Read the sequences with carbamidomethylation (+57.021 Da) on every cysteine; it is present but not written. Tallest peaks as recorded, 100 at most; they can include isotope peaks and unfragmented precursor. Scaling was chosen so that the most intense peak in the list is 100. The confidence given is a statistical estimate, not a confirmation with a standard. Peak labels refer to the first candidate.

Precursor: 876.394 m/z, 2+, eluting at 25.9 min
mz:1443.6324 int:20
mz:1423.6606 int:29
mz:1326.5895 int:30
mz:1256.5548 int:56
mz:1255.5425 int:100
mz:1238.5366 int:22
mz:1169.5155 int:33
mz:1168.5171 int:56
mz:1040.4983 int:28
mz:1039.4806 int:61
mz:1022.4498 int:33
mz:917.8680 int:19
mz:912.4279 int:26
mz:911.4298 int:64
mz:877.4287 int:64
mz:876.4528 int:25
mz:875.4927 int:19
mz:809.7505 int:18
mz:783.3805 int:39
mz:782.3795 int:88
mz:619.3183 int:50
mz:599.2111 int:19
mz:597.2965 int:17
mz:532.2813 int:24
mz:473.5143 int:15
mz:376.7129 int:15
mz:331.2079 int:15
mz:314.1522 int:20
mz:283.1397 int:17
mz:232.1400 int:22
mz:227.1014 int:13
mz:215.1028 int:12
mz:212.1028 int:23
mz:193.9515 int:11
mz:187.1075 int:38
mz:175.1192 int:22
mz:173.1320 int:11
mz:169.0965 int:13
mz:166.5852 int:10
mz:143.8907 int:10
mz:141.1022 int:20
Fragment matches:
m/z 175.1192: y1
m/z 232.1400: y2
m/z 331.2079: y3
m/z 532.2813: y5
m/z 619.3183: y6
m/z 782.3795: y7
m/z 911.4298: y8
m/z 1039.4806: y9
m/z 1168.5171: y10
m/z 1255.5425: y11
m/z 1326.5895: y12
m/z 1423.6606: y13
m/z 215.1028: b2
m/z 1022.4498: y9-NH3
m/z 1238.5366: y11-NH3
m/z 187.1075: a2
m/z 141.1022: int(PA-CO)
m/z 169.0965: int(PA)
m/z 212.1028: int(GGP)
m/z 283.1397: int(GGPA)
m/z 783.3805: y7+i
m/z 912.4279: y8+i
m/z 1169.5155: y10+i
m/z 1256.5548: y11+i
Best hit: DVGGPASEQEYSSNVGR
Reliability: 99%
Next best: -
Modifications: none | Chemical formula: C71H110N22O30 | Theoretical neutral mass: 1750.7758 Da | Explained intensity: 73% | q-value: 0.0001 | Measured neutral mass: 1750.773 Da | Order taken from the database: D1-V2, S13-N14

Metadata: Organism of origin: Madurella mycetomatis. Madurella mycetomatis grain formation was studied in a Galleria mellonella larval infection model by transcriptomics. Recorded for this sample: strain: MM55; material: mycelia; treatment: iron limitation; time: 7 days; medium: iron-deplete yeast nitrogen base with glucose and glutamine, pH 6.5; extract: SDS lysate, FASP tryptic digest. The proteins underwent trypsin digestion. The instrument in this experiment was Q Exactive; ions were fragmented by HCD.